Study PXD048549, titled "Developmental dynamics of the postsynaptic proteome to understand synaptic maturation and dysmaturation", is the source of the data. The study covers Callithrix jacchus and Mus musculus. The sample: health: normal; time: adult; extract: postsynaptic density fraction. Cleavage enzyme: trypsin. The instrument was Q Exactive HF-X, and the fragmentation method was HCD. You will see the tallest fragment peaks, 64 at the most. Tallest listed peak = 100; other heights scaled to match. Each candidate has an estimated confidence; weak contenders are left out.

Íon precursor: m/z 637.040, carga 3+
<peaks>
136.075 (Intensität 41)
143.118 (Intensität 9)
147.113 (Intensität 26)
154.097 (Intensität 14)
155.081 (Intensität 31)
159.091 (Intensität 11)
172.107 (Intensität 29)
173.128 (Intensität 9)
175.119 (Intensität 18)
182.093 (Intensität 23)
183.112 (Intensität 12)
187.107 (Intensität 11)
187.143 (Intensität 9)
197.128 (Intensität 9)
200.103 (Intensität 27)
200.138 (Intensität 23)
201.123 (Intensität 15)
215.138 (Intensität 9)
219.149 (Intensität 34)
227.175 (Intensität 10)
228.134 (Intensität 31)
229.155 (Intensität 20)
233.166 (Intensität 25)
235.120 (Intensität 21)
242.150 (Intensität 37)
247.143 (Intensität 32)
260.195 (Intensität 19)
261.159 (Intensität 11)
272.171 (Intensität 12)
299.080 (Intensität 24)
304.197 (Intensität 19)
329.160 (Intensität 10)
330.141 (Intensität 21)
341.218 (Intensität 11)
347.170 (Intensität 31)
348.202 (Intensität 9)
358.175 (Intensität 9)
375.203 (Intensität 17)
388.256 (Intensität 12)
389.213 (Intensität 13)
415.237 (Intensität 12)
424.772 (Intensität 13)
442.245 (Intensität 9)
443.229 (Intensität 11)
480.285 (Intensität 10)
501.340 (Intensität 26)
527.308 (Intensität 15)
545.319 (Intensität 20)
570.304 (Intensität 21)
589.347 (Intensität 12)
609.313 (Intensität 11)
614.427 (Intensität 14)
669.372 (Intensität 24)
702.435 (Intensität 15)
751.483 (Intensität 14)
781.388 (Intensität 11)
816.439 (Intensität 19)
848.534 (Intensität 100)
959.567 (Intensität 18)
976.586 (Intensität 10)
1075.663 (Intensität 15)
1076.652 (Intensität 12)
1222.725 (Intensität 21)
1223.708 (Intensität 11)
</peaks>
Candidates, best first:
  QAFLQVFVQPHILQLK, probability 0.50
  QAFLQVFVQPHIIQLK, probability 0.50
The sequence fits with Ile and with Leu.
Fragment assignments (best match): y1 +K (147.113) | y2 +L (260.195) | y3 +Q (388.256) | y4 +L (501.340) | y5 +I (614.427) | y6 +H (751.483) | y7 +P (848.534) | y7(2+) (424.772) | y8 +Q (976.586) | y9 +V (1075.663) | y10 +F (1222.725) | b2 +QA (200.103) | b3 +F (347.170) | y8-17 (959.567) | y8-17(2+) (480.285) | b2-18 (182.093) | b3-18 (329.160) | b3-17 (330.141) | b4-18 (442.245) | b4-17 (443.229) | b5-18 (570.304) | b6-18 (669.372) | b7-18 (816.439) | a2 (172.107) | QV-28 internal (200.138) | VF-28 internal (219.149) | IL internal (227.175) | QV internal (228.134) | FL-28 internal (233.166) | PH internal (235.120) | LQ internal (242.150) | VF internal (247.143) | FL internal (261.159) | LQV internal (341.218) | PHI internal (348.202) | QVF internal (375.203) | PHILQ internal (589.347)